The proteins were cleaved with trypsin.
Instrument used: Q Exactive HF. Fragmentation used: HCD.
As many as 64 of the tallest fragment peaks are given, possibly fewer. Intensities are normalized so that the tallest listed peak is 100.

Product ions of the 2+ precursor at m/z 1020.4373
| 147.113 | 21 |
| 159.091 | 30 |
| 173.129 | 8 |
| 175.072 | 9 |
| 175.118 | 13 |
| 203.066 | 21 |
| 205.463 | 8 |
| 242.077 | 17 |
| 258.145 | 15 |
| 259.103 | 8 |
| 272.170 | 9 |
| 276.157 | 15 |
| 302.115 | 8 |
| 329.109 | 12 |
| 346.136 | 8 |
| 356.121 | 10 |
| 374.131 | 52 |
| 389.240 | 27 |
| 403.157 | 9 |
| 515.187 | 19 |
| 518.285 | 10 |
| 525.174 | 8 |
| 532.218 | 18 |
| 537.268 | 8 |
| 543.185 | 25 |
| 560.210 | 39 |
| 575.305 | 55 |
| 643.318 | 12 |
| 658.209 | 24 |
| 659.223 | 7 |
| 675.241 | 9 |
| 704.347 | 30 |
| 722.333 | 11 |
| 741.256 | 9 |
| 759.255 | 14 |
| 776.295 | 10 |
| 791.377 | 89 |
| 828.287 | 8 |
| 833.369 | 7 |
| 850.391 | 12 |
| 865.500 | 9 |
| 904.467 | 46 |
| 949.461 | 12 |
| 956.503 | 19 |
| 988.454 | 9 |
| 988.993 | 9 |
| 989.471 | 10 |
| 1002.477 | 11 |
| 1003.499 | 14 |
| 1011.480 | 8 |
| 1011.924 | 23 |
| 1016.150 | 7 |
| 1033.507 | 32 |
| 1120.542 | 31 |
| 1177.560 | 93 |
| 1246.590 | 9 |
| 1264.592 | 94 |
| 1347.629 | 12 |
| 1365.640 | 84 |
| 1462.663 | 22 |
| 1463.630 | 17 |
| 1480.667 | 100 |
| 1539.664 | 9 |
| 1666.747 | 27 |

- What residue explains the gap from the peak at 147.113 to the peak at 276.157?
  They sit 129.044 apart, and that matches glutamate (E) (residue mass 129.043).

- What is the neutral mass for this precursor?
  M = (m/z − 1.00728) × 2 = 2038.860 Da.

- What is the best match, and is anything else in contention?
  DSGNWDTSGSELSEGELEK (confidence 0.99)

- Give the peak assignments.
  y(14) at 1480.667, y(12) at 1264.592, y(11) at 1177.560, y(7) at 791.377, y(13) at 1365.640, y(5) at 575.305, b(4) at 374.131, y(8) at 904.467, b(5) at 560.210, y(9) at 1033.507, y(10) at 1120.542, W immonium at 159.091, y(6) at 704.347, y(15) at 1666.747, y(3) at 389.240, b(5)-NH3 at 543.185, b(6)-NH3 at 658.209, parent-NH3(2+) at 1011.924, y(14)-H2O at 1462.663, y(1) at 147.113, b(2) at 203.066, a(5) at 532.218, b(3)-H2O at 242.077, y(14)-NH3 at 1463.630, y(2)-H2O at 258.145, y(2) at 276.157, b(7)-NH3 at 759.255, y(13)-H2O at 1347.629, b(4)-H2O at 356.121, y(4) at 518.285, y(12)-H2O at 1246.590, a(2) at 175.072, b(6) at 675.241, internal WD at 302.115, internal SGN at 259.103, a(4) at 346.136

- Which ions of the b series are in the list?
  b2, b4, b5 and b6.

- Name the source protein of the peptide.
  Pre-mRNA-processing factor 40 homolog A (PRPF40A, O75400), residues 926 to 944.